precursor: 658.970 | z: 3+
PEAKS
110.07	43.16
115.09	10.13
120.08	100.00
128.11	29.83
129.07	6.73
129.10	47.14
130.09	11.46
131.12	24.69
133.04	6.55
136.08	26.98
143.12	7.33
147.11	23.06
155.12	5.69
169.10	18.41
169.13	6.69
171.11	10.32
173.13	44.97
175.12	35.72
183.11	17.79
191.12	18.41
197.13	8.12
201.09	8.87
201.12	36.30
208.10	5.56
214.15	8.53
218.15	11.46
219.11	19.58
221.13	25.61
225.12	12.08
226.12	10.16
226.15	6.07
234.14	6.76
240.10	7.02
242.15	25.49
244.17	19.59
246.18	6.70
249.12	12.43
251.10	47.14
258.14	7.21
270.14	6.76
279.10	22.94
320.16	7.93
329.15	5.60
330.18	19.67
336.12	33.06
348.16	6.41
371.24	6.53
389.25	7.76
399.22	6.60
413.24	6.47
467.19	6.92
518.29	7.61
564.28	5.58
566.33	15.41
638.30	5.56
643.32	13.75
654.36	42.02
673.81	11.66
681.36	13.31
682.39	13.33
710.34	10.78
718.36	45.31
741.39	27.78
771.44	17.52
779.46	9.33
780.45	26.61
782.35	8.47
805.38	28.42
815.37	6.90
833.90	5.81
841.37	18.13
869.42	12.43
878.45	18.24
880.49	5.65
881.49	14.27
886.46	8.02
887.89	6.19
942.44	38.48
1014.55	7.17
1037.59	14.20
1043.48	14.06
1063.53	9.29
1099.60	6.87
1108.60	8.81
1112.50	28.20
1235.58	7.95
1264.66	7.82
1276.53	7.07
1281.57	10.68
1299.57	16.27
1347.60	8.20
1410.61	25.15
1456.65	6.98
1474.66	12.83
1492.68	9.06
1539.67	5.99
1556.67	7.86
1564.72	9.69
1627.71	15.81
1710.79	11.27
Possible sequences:
- VTFAEQGDGQHSPGEM(+15.99)LR 99%
Molecular formula: C82H127N25O30S
Theoretical neutral mass: 1973.8901 Da
Matched intensity: 40%
Backbone bonds with an ion: 9 of 17
Observed mass: 1973.888 Da
Identified fragments: y1 +R = 175.12, y4 +EM(+15.99)L = 564.28, y6 +PG = 718.36, y7 +S = 805.38, y8 +H = 942.44, y12 = 1299.57, y14 +EQ = 1556.67, y15 +A = 1627.71, y16++ +F = 887.89, b2 +VT = 201.12, y3-CH4SO = 371.24, y6-CH4SO = 654.36, y7-CH4SO = 741.39, y8-CH4SO = 878.45, y10-CH4SO = 1063.53, y12-CH4SO = 1235.58, y12-H2O = 1281.57, y13-NH3 = 1410.61, y14-CH4SO = 1492.68, y16-CH4SO = 1710.79, b2-H2O = 183.11, b3-H2O = 330.18, a2 = 173.13, internal TFA = 320.16, internal AEQ = 329.15, internal FAE = 348.16, Imm-H = 110.07, Imm-F = 120.08

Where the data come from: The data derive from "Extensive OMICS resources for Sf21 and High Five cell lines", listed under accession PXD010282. Species in the dataset: Spodoptera frugiperda and Trichoplusia ni. Conditions of this sample: strain: Sf21; material: cells; extract: tryptic peptides, high pH reversed-phase prefractionated; method: MaxQuant Andromeda peak list, HCD FTMS. Proteins were proteolysed with trypsin. Peaks come from MaxQuant's processed lists, in which most multiply charged fragments are given as 1+.